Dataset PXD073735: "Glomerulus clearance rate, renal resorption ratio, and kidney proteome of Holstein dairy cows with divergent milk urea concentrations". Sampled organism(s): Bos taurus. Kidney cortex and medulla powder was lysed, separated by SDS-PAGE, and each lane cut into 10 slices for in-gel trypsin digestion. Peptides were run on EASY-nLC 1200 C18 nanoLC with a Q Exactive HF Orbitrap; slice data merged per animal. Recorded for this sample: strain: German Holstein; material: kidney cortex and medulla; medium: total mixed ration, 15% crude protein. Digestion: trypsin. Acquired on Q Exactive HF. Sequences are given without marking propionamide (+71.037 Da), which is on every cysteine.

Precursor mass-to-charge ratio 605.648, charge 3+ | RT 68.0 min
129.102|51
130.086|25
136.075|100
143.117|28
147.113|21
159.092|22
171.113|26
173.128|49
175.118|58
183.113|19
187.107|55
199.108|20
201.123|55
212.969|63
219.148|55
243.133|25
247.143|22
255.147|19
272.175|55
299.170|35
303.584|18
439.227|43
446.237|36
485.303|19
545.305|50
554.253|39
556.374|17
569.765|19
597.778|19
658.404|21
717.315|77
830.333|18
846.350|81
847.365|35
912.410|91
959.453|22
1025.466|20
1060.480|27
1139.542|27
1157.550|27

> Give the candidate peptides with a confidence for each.
* FVQAVIPTIEYDYTR	99%

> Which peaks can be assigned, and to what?
y1 175.118; y3 439.227; y4 554.253; y5 717.315; y6 846.350; y7 959.453; y8 1060.480; y9 1157.550; b2 247.143; b4 446.237; b5 545.305; y9-H2O 1139.542; a2 219.148; int. AV-CO 143.117; int. AV 171.113; int. PT 199.108; int. IE 243.133; int. VQA 299.170; Y immonium 136.075

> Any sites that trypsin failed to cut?
Zero.

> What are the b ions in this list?
b2, b4 and b5.